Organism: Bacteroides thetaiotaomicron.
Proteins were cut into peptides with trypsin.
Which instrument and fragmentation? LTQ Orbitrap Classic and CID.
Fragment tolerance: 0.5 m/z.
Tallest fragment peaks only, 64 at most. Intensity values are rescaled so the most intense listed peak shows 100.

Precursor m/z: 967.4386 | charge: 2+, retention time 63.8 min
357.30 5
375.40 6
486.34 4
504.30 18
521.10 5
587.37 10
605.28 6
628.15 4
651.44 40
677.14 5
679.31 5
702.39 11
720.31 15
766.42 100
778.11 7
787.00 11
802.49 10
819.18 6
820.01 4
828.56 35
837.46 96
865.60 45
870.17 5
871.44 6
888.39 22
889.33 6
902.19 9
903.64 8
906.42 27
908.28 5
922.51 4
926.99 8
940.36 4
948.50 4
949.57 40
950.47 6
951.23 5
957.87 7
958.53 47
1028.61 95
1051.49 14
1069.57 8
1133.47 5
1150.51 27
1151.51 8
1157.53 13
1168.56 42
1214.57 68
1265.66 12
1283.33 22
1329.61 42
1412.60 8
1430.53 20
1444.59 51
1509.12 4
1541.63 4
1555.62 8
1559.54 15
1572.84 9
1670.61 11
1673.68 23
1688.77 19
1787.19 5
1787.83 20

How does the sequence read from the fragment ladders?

The neutral mass of the precursor (m/z 967.4386, 2+) is 1932.863 Da.

y series, C-terminal end first, starting from the mass of water plus a proton (19.018):
y? 375.40: +356.38 = a gap (residues unknown)
y? 504.30: +128.90 = E
y? 651.44: +147.14 = F
y? 766.42: +114.98 = D
y? 865.60: +99.18 = V
y? 1028.61: +163.01 = Y
y? 1157.53: +128.92 = E
y? 1214.57: +57.04 = G
y? 1329.61: +115.04 = D
y? 1444.59: +114.98 = D
y? 1572.84: +128.25 = K/Q
y? 1673.68: +100.84 = T
Going from the last y ion to the whole peptide (MH+): 260.19 = perhaps E + M, or F + L/I, or L/I + M(+15.99), or P + Y (order unknown)

Stepping through the b ions from the N-terminus, beginning from a proton (1.007):
b? 605.28: +604.27 = a gap (residues unknown)
b? 720.31: +115.03 = D
b? 906.42: +186.11 = perhaps W, or A + D, or E + G, or S + V (order unknown)
b? 1069.57: +163.15 = Y
b? 1168.56: +98.99 = V
b? 1430.53: +261.97 = perhaps D + F, or D + M(+15.99), or M + M, or V + Y (order unknown)
b? 1559.54: +129.01 = E
b? 1688.77: +129.23 = E
b? 1787.83: +99.06 = V
From the end of the b ladder to the whole peptide (MH+, less water): 128.03 = K/Q

So far the sequence reads [gap 260.19]T(K/Q)DDGEYVDFEEV(K/Q), with masses in place of the unread parts.

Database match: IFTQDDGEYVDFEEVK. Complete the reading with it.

260.19: IF, 260.152 by calculation
Peptide mass: 1932.863 Da (calculated).

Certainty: secure
Interpreted peaks: 357.30 y3-H2O, 375.40 y3, 486.34 y4-H2O, 504.30 y4, 587.37 b5-H2O, 605.28 b5, 651.44 y5, 702.39 b6-H2O, 720.31 b6, 766.42 y6, 787.00 y13 2+, 828.56 y14-H2O 2+, 837.46 y14 2+, 865.60 y7, 888.39 b8-H2O, 906.42 b8, 958.53 prec-H2O 2+, 1028.61 y8, 1051.49 b9-H2O, 1069.57 b9, 1150.51 b10-H2O, 1157.53 y9, 1168.56 b10, 1214.57 y10, 1265.66 b11-H2O, 1329.61 y11, 1412.60 b12-H2O, 1430.53 b12, 1444.59 y12, 1541.63 b13-H2O, 1555.62 y13-NH3, 1559.54 b13, 1572.84 y13, 1670.61 b14-H2O, 1673.68 y14, 1688.77 b14, 1787.83 b15